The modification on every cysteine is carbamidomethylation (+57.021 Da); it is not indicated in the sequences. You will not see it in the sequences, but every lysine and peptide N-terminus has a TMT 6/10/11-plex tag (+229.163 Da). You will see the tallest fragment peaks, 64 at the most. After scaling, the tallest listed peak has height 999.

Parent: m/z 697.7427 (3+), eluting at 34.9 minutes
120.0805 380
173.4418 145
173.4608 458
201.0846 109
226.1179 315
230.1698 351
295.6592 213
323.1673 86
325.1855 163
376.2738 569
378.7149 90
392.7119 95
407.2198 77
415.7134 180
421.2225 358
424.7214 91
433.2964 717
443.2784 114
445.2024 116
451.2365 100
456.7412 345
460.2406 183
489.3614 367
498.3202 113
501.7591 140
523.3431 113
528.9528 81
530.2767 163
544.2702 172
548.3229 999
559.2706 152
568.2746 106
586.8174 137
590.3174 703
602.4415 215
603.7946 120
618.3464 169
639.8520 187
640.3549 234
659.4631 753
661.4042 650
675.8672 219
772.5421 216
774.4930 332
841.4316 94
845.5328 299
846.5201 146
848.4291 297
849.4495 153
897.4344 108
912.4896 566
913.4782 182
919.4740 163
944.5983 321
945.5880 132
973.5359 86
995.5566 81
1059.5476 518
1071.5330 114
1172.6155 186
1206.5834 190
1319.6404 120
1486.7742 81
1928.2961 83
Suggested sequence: GIAM(ox)TEATDALIGLIK
Conf.: high
Modifications: oxidation on M4 | Elemental formula: C87[13C]8H165N19[15N]2O28S | Theoretical neutral mass: 2090.2063 Da | Backbone bonds with an ion: 9 of 15 | Protein's organism: Arabidopsis thaliana | Neutral mass: 2090.206 Da | Order not fixed by the main ion series: G1-M4, T5-E6, T8-A10
Ion assignments:
ion	m/z
whole tag	230.1698
y(1)+	376.2738
y(2)+	489.3614
y(3)+	602.4415
b(4)+	618.3464
y(4)+	659.4631
y(5)+	772.5421
b(6)+	848.4291
b(7)+	919.4740
b(10)+	1206.5834

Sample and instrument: The analysed material came from Arabidopsis thaliana. Quantitative proteomics of Arabidopsis thaliana seedlings comparing the gr1 mutant with wild type. Samples were TMT 6-plex labelled, pooled and fractionated by high pH reverse-phase HPLC, so each run is one fraction of the mixed sample. Recorded for this sample: material: seedling. Proteolysis: trypsin. Mass spectrometer: Q Exactive. Fragmentation method: HCD.